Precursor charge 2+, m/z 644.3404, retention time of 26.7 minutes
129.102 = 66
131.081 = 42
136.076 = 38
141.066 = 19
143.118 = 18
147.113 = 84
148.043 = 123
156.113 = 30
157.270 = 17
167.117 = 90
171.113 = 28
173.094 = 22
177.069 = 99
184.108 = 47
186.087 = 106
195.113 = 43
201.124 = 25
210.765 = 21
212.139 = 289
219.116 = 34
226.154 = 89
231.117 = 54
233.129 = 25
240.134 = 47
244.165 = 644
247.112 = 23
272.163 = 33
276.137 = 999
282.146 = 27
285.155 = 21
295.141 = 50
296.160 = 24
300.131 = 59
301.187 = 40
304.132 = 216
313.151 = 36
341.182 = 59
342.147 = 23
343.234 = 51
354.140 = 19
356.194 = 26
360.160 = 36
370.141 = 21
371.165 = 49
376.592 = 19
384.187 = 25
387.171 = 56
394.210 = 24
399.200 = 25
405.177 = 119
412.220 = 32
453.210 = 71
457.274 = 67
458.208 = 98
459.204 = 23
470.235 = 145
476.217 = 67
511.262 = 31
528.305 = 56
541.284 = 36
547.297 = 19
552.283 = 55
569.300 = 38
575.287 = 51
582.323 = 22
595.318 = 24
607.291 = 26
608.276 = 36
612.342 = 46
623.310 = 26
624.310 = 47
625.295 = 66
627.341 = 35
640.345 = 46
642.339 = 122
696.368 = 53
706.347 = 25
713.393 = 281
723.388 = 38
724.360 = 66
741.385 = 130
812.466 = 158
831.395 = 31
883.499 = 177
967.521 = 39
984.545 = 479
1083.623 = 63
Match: (cam)-M(ox)VTAVANANVPK - very likely
PTMs: carbamidomethylation on the N-terminus and oxidation on M1; Monoisotopic mass: 1286.6653 Da; Mass error: +0.8 ppm; Explained intensity: 67%; Cleavages seen: 10 of 11; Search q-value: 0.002; Protein match: Propionyl CoA carboxylase beta subunit (lpg1827, Q5ZUH1); Position in protein: 397-408; Organism: Legionella pneumophila; Order not fixed by the main ion series: A6-N7
Matched peaks: y1-H2O+ = 129.102; int AV-CO = 143.118; y1+ = 147.113; int AV = 171.113; int TA = 173.094; a1+ = 177.069; int AN = 186.087; int VT = 201.124; y2-H2O+ = 226.154; b2-CH4SO+ = 240.134; y2+ = 244.165; int VTA = 272.163; a2+ = 276.137; int VAN = 285.155; int NAN = 300.131; b2+ = 304.132; b3-CH4SO+ = 341.182; y3+ = 343.234; int AVAN = 356.194; int ANAN = 371.165; b3-H2O+ = 387.171; int NANV = 399.200; b3+ = 405.177; b4-CH4SO+ = 412.220; y4+ = 457.274; b4-H2O+ = 458.208; b4+ = 476.217; y5+ = 528.305; b5+ = 575.287; b6-CH4SO+ = 582.323; precursor-CH4SO++ = 612.342; y7-NH3+ = 696.368; y7+ = 713.393; y8+ = 812.466; b8+ = 831.395; y9+ = 883.499; y10-NH3+ = 967.521; y10+ = 984.545; y11+ = 1083.623

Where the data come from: Species in the dataset: Legionella pneumophila subsp. pneumophila and Legionella pneumophila subsp. pneumophila str. Philadelphia 1. Sample conditions: strain: Philadelphia 1 (ATCC 33152); extract: StrepXT affinity purification, SDS-PAGE gel band. The peptides come from proteins digested with trypsin. These spectra were measured on Orbitrap Exploris 240.